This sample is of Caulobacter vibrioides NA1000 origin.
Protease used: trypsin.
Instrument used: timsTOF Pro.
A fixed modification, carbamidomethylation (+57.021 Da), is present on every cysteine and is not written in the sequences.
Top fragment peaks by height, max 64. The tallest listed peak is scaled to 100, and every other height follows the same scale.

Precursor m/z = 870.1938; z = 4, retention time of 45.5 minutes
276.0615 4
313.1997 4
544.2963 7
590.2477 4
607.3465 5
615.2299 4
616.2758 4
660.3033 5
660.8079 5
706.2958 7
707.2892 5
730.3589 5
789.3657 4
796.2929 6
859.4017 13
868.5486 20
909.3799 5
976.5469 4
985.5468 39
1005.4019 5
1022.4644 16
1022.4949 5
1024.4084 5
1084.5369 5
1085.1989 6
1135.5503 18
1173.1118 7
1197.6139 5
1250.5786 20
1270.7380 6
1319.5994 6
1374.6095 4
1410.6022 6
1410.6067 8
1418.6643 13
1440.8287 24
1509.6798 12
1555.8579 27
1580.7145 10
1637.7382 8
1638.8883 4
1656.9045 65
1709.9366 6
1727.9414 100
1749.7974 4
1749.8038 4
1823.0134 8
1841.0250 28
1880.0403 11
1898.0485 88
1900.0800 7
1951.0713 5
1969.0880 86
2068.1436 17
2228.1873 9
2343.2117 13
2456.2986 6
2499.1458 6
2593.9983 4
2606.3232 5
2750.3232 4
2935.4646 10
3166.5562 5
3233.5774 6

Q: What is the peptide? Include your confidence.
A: LISTEGEEYLDCVAGIATN(+0.98)GLGHAHPALVEVLK, 0.99

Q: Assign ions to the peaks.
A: y8 at 868.5486, y14 at 1440.8287, y15 at 1555.8579, y16 at 1656.9045, y17 at 1727.9414, y18 at 1841.0250, y19 at 1898.0485, y20 at 1969.0880, y21 at 2068.1436, y22 at 2228.1873, y23 at 2343.2117, y24 at 2456.2986, y31+++ at 1084.5369, b5 at 544.2963, b7 at 730.3589, b8 at 859.4017, b9 at 1022.4644, b10 at 1135.5503, b11 at 1250.5786, b12 at 1410.6067, b13 at 1509.6798, b14 at 1580.7145, b15 at 1637.7382, y16-H2O at 1638.8883, y17-H2O at 1709.9366, y18-H2O at 1823.0134, y19-H2O at 1880.0403, y20-H2O at 1951.0713, y31-H2O at 3233.5774

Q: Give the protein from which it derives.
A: Acetylornithine aminotransferase 2 (argD2, Q9A652), residues 33 to 65.

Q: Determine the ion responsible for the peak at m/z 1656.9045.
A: m/z 1656.9045: y16, the last 16 residues (TNGLGHAHPALVEVLK), charge 1+.

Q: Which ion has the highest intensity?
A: Peak m/z 1727.9414 -> y17: the last 17 residues (ATNGLGHAHPALVEVLK), charge 1+.